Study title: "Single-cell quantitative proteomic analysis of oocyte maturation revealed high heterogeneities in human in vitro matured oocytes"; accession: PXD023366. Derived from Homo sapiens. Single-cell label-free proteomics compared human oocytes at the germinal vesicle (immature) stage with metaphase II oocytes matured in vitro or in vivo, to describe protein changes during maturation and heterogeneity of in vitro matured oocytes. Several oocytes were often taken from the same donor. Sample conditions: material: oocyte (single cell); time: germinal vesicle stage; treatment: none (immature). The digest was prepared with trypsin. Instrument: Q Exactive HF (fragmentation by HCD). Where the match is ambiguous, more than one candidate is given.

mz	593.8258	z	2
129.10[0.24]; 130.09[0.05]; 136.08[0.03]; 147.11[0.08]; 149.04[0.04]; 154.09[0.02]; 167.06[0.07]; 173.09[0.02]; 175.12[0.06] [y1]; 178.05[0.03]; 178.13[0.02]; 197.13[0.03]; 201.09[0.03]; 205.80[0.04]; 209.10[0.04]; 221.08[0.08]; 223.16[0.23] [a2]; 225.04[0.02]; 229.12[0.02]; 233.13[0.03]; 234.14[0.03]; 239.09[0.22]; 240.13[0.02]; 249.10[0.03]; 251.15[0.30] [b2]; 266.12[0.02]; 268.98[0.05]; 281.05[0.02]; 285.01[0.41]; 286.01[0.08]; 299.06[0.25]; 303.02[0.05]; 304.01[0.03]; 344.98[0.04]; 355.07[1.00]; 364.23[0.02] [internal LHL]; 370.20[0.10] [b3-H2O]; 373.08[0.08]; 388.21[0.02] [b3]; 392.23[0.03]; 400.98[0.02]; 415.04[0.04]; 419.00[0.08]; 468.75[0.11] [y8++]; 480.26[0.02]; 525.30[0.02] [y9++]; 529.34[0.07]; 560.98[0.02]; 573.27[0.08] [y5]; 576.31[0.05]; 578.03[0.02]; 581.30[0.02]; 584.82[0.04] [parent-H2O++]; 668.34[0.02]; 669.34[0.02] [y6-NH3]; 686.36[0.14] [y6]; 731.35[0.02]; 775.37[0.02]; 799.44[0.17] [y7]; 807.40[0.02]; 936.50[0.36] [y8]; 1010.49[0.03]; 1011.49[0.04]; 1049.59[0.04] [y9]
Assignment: HLHLISSHSR
ID confidence: 99%
Molecular formula: C51H83N19O14
Mass error: +0.3 ppm
Share of listed intensity explained: 31%
Cleavages seen: 6 of 9
From protein: Tubulin-specific chaperone D (TBCD, Q9BTW9)
Location: 713-722
Taxon: Homo sapiens
Observed mass: 1185.637 Da